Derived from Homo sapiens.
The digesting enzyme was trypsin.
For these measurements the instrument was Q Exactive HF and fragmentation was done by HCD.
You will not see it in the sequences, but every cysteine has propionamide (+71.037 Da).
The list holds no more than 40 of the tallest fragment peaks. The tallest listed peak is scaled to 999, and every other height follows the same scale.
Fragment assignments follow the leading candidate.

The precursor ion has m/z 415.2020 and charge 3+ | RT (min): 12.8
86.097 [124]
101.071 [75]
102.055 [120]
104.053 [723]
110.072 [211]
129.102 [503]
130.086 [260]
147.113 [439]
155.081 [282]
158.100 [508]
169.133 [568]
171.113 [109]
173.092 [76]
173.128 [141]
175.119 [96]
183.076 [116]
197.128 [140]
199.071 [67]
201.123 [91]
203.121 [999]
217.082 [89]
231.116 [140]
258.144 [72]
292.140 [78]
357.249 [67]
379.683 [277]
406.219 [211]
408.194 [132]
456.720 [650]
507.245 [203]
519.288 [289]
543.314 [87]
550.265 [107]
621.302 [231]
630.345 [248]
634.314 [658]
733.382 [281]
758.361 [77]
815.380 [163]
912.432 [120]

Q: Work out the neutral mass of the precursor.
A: With 1.00728 as the proton mass, (m/z − 1.00728) × 3 = 1242.584 Da.

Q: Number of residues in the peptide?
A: 11 residues in total.

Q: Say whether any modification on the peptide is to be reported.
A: Nope.

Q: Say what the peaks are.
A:
  203.121 a(2)
  104.053 immonium M
  456.720 y(8) 2+
  129.102 y(1)-H2O
  147.113 y(1)
  155.081 internal PG
  379.683 y(6) 2+
  130.086 y(1)-NH3
  621.302 y(5)
  110.072 immonium H
  507.245 y(9) 2+
  815.380 y(7)
  173.128 internal VT-CO
  231.116 b(2)
  408.194 y(7) 2+
  912.432 y(8)
  550.265 y(4)
  201.123 internal VT
  292.140 internal PGH
  758.361 y(6)
  101.071 immonium Q
  258.144 y(2)-NH3

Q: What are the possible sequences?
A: MVTPGHACTQK - 99%